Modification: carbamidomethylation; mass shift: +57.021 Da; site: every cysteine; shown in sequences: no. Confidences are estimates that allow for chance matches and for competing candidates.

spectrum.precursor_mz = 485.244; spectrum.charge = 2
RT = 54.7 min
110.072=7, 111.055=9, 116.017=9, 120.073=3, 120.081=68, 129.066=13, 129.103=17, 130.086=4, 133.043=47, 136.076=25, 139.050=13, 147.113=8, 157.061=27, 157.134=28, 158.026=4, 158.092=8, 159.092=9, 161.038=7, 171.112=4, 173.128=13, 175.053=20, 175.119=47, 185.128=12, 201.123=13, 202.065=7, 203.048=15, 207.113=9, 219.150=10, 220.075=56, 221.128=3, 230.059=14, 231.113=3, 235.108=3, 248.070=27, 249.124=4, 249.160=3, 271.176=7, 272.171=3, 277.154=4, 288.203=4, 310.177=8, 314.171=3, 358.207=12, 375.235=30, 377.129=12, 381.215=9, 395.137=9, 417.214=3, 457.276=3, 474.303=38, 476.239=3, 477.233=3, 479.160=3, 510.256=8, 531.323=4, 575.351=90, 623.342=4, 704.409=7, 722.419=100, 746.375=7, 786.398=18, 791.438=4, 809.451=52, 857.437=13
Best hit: CSFTVSIR
Conf.: 99%
Not ruled out: none found
Modified residues: only the fixed ones
Theoretical neutral mass: 968.4750 Da
Share of listed intensity explained: 67%
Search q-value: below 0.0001
Protein's organism: Solanum lycopersicum
Observed mass: 968.473 Da
Explained peaks:
- y1, 175.119
- y2, 288.203
- y3, 375.235
- y4, 474.303
- y5, 575.351
- y6, 722.419
- y7, 809.451
- b2, 248.070
- b3, 395.137
- y1-NH3, 158.092
- y2-NH3, 271.176
- y3-NH3, 358.207
- y4-NH3, 457.276
- y6-H2O, 704.409
- y7-H2O, 791.438
- b2-H2O, 230.059
- b3-H2O, 377.129
- a1, 133.043
- a2, 220.075
- precursor-H2O 2+, 476.239
- internal TV-CO, 173.128
- internal TV, 201.123
- internal SF-CO, 207.113
- internal FT-CO, 221.128
- internal FT-H2O, 231.113
- internal SF, 235.108
- internal FT, 249.124
- imm(F), 120.081
Another precursor seems to contribute: IAYLEAYK (2+), giving y1 147.113, b2 185.128, y2 310.177, y3 381.215, y4 510.256, y5 623.342, y6 786.398, y7 857.437

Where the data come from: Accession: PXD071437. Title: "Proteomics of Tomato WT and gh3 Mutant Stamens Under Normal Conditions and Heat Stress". The biological source of the sample is Solanum lycopersicum. The sample: strain: Micro-Tom; material: stamens from 10 mm floral buds. Proteins were digested with trypsin. Source instrument: Q Exactive.